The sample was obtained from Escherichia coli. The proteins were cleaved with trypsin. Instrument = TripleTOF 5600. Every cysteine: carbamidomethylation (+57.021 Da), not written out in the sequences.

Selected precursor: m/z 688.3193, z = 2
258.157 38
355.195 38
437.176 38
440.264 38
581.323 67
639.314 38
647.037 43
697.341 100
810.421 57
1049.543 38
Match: DLGS[+79.9663]LIFIDM[+15.9949]R
Confidence: good
Mods: phosphorylation on S4 and oxidation on M10; Calculated monoisotopic mass: 1374.6255 Da; Mass error: -1.0 ppm; Share of listed intensity explained: 68%; Source protein: Aspartate--tRNA ligase (aspS, Q8XCI7); Protein positions: 29-39; Stretches of unproven order: D1-L5, F7-I8, D9-R11
Peaks accounted for: 697.341 y5 | 581.323 b6-H3PO4 | 810.421 y6 | 258.157 y2-CH4SO | 437.176 y3 | 1049.543 y9-H3PO4